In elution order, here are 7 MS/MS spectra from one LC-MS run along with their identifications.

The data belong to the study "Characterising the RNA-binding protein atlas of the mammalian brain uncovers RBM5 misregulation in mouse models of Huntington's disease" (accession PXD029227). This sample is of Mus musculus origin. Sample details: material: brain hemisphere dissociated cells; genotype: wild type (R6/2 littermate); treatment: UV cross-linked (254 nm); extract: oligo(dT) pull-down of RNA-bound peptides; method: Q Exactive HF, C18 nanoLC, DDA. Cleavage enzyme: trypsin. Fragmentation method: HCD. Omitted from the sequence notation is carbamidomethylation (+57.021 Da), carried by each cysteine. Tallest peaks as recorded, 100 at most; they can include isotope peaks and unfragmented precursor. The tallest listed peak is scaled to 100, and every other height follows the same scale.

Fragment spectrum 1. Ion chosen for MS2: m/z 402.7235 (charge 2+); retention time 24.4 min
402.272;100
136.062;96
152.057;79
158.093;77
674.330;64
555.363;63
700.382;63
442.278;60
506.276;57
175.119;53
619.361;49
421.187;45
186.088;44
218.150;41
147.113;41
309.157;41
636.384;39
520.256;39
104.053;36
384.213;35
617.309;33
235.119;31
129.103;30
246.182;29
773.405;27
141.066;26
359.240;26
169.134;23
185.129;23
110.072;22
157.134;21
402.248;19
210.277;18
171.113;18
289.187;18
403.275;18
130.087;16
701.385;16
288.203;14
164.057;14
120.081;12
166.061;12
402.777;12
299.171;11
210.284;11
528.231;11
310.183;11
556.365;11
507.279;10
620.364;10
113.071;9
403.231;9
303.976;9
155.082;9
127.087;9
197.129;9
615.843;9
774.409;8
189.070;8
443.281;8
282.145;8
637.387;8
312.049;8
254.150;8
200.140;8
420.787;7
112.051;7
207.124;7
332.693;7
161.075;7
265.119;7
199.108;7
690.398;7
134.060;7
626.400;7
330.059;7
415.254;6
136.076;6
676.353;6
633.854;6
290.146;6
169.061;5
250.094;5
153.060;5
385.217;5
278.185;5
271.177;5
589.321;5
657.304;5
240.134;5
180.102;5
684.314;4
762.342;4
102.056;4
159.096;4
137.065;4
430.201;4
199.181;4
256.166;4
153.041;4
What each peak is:
104.053,imm(M)
158.093,a2+
159.096,a2+ M+1
169.061,b2-NH3+
175.119,y1+
186.088,b2+
271.177,a3+
278.185,y5-CH4SO++
282.145,b3-NH3+
288.203,y2+
299.171,b3+
310.183,y5++
359.240,y3+
442.278,y4-CH4SO+
443.281,y4-CH4SO+ M+1
506.276,y4+
507.279,y4+ M+1
555.363,y5-CH4SO+
556.365,y5-CH4SO+ M+1
619.361,y5+
620.364,y5+ M+1
626.400,y6-CH4SO+
690.398,y6+
Sequence: NAIM[Oxidation]AIR (95%)
Probable co-eluting peptide: MGPVMDR, 2+, precursor 403.19. Ions: b2+ 189.070, y2+ 290.146, y3+ 421.187, y4+ 520.256, y5+ 617.309, y6+ 674.330

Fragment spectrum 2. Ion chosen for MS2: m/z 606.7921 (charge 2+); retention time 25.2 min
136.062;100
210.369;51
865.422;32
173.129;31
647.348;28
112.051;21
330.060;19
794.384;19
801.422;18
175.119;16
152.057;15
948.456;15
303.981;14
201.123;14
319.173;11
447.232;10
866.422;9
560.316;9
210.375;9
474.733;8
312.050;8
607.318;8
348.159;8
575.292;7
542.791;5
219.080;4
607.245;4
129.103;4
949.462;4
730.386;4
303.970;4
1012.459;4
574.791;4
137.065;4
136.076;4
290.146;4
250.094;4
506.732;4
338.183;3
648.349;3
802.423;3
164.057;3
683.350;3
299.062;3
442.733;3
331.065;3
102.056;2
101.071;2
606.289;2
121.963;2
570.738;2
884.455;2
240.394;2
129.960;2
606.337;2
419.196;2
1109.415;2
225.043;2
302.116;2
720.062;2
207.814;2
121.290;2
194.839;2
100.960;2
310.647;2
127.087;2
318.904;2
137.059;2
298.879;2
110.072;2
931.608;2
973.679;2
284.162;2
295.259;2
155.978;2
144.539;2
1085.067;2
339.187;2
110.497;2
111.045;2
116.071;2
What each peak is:
101.071,imm(Q)
173.129,a2+
175.119,y1+
201.123,b2+
284.162,b3-CH4SO+
319.173,y3+
348.159,b3+
419.196,b4+
447.232,y4+
474.733,y9-CH4SO++
506.732,y9++
560.316,y5+
574.791,precursor-CH4SO++
647.348,y6+
648.349,y6+ M+1
730.386,y7-CH4SO+
794.384,y7+
801.422,y8-CH4SO+
802.423,y8-CH4SO+ M+1
865.422,y8+
866.422,y8+ M+1
948.456,y9-CH4SO+
949.462,y9-CH4SO+ M+1
1012.459,y9+
Sequence: SLM[Oxidation]AM[Oxidation]SLQGSR (99%)

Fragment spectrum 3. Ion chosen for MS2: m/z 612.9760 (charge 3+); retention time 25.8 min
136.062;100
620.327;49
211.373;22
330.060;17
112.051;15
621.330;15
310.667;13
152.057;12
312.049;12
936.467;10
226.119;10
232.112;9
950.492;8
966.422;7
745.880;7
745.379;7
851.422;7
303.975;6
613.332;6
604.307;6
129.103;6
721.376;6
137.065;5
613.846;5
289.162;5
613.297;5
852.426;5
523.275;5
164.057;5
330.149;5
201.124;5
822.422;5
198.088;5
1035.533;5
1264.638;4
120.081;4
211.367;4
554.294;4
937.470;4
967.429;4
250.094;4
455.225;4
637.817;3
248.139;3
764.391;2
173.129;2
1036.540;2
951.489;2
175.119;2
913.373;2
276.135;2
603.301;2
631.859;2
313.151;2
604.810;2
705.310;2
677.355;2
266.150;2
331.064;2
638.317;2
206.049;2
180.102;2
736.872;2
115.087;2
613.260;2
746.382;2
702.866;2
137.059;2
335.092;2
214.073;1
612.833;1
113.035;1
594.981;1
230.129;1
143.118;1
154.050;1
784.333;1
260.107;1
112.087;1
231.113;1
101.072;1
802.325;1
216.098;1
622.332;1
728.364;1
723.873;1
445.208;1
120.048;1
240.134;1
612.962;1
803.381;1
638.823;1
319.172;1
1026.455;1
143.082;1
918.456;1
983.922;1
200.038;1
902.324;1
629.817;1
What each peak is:
101.072,imm(Q)
112.087,imm(R-NH3)
173.129,a2+
175.119,y1+
201.124,b2+
289.162,y2+
310.667,y5++
313.151,internal PQS
330.149,b3-H2O+
445.208,b4+
455.225,internal PQSAA
523.275,y4+
554.294,internal PQSAAV
603.301,y5-NH3+
620.327,y5+
621.330,y5+ M+1
622.332,y5+ M+2
721.376,y6+
736.872,y14-NH3++
745.379,y14++
745.880,y14++ M+1
746.382,y14++ M+2
822.422,y7+
918.456,y8-H2O+
936.467,y8+
937.470,y8+ M+1
951.489,b10-CH4SO+
1035.533,y9+
1036.540,y9+ M+1
1264.638,y12+
Sequence: LSM[Oxidation]PQSAAVNTTPPHNR (99%)

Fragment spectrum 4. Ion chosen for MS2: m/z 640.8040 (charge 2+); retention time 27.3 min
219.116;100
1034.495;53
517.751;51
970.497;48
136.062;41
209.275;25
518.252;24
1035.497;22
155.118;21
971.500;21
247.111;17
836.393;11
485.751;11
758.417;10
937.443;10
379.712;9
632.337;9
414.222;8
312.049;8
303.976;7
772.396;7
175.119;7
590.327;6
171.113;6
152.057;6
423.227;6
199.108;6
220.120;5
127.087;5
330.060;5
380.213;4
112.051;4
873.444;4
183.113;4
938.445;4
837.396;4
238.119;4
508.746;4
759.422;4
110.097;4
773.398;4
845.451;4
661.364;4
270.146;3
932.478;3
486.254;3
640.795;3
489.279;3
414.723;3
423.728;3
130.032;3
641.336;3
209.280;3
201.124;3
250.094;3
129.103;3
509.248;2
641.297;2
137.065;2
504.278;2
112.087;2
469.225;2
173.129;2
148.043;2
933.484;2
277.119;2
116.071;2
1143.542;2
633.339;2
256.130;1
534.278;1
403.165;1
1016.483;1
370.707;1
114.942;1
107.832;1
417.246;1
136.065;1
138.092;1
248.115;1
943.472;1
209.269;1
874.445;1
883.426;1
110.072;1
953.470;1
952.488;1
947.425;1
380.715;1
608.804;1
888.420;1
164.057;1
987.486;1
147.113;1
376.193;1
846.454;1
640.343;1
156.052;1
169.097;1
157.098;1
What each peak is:
112.087,imm(R-NH3)
171.113,internal PT-CO
173.129,internal SL-CO
175.119,y1+
183.113,b2-CH4SO+
199.108,internal PT
201.124,internal SL
219.116,a2+
220.120,a2+ M+1
238.119,internal PTG-H2O
247.111,b2+
248.115,b2+ M+1
256.130,internal PTG
403.165,internal PTGM[Oxidation]
417.246,y3+
469.225,y9++
485.751,y10-CH4SO++
486.254,y10-CH4SO++ M+1
504.278,y4+
508.746,y10-H2O++
509.248,y10-H2O++ M+1
517.751,y10++
518.252,y10++ M+1
608.804,precursor-CH4SO++
632.337,y6+
633.339,y6+ M+1
772.396,y8-CH4SO+
773.398,y8-CH4SO+ M+1
836.393,y8+
837.396,y8+ M+1
873.444,y9-CH4SO+
874.445,y9-CH4SO+ M+1
937.443,y9+
938.445,y9+ M+1
970.497,y10-CH4SO+
971.500,y10-CH4SO+ M+1
1016.483,y10-H2O+
1034.495,y10+
1035.497,y10+ M+1
Sequence: M[Oxidation]VPTGM[Oxidation]GASLER (99%)

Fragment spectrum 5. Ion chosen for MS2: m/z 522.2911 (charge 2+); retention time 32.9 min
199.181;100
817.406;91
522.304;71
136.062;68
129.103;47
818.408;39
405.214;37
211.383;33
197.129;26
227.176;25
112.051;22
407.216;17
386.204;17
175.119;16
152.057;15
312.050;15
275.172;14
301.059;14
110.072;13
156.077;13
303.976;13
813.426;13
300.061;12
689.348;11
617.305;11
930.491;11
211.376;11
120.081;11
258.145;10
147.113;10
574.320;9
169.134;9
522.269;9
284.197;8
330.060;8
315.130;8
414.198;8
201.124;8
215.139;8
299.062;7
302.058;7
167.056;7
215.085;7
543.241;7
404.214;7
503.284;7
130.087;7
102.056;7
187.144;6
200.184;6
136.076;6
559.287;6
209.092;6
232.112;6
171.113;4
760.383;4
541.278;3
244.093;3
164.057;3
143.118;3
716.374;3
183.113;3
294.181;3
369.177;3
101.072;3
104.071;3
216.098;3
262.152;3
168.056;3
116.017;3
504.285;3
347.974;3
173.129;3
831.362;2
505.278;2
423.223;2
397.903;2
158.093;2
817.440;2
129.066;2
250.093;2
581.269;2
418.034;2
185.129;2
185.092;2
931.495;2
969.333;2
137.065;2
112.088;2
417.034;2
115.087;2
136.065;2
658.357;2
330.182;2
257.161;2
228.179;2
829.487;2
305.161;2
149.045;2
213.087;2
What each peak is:
101.072,imm(Q)
102.056,imm(E)
129.103,y1-H2O+
130.087,y1-NH3+
147.113,y1+
199.181,a2+
200.184,a2+ M+1
227.176,b2+
228.179,b2+ M+1
244.093,internal GAD
257.161,y2-H2O+
258.145,y2-NH3+
275.172,y2+
284.197,b3+
315.130,internal GADA
386.204,y3-H2O+
404.214,y3+
503.284,y4+
504.285,y4+ M+1
574.320,y5+
689.348,y6+
760.383,y7+
817.406,y8+
818.408,y8+ M+1
930.491,y9+
931.495,y9+ M+1
Sequence: LLGADAVEQK (99%)

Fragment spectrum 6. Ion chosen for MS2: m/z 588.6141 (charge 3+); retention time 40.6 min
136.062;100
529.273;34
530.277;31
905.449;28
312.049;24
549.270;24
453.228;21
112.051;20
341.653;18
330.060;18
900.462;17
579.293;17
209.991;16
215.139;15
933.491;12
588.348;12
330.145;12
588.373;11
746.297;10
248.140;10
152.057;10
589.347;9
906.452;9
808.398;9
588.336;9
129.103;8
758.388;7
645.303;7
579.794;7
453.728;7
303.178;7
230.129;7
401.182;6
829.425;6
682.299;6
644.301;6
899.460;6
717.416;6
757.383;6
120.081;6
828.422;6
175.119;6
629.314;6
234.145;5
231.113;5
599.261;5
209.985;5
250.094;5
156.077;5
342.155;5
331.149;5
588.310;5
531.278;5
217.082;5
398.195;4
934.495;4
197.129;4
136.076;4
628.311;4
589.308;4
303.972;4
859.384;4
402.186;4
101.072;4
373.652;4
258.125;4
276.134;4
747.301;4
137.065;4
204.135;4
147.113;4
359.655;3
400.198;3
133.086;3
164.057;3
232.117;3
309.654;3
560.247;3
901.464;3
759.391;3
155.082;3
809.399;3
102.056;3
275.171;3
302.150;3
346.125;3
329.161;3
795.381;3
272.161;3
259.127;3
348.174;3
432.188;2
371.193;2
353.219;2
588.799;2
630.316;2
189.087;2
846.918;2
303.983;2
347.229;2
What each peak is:
101.072,imm(Q)
129.103,y1-H2O+
136.076,imm(Y)
147.113,y1+
204.135,y2+
275.171,y3+
373.652,b7++
453.228,y9++
453.728,y9++ M+1
599.261,b6+
682.299,b7-CH4SO+
746.297,b7+
747.301,b7+ M+1
795.381,b8-CH4SO+
808.398,y8+
809.399,y8+ M+1
859.384,b8+
905.449,y9+
906.452,y9+ M+1
Sequence: GGHM[Oxidation]SLM[Oxidation]LPGYNQAAGK (90%)
Probable co-eluting peptide: QFAALDPEQR, 2+, precursor 587.80. Ions: y1+ 175.119, b2+ 276.134, y2+ 303.178, y4+ 529.273, y5+ 644.301, y6+ 757.383, y7+ 828.422, y8+ 899.460

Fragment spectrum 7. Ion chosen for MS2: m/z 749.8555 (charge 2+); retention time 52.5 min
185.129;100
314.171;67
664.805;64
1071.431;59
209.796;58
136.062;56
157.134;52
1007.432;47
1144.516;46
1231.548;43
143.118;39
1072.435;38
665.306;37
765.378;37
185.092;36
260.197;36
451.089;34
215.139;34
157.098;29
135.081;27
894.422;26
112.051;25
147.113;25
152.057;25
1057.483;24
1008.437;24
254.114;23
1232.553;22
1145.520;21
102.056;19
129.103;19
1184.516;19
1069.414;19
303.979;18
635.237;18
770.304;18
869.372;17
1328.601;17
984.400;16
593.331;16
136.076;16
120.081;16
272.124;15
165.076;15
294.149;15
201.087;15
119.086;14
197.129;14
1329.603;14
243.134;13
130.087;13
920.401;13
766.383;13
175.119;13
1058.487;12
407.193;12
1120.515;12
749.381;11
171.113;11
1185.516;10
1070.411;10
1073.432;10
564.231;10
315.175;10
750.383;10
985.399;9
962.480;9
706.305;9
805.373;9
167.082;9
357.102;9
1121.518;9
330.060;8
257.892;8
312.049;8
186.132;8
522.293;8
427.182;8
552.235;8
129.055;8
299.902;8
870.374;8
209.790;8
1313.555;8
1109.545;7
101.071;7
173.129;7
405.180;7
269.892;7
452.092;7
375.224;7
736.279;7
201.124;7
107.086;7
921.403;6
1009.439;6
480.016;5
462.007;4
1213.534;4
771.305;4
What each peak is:
102.056,imm(E)
120.081,imm(F)
129.103,y1-H2O+
130.087,y1-NH3+
136.076,imm(Y)
143.118,a2+
147.113,y1+
171.113,b2+
254.114,internal PSS-H2O
260.197,y2+
272.124,internal PSS
375.224,y3+
522.293,y4+
564.231,internal PSSYE
593.331,y5+
664.805,y12++
665.306,y12++ M+1
765.378,y7+
766.383,y7+ M+1
894.422,y8+
1057.483,y9+
1058.487,y9+ M+1
1144.516,y10+
1145.520,y10+ M+1
1213.534,y11-H2O+
1231.548,y11+
1232.553,y11+ M+1
1328.601,y12+
1329.603,y12+ M+1
Sequence: AVPSSYEGDAFDLK (99%)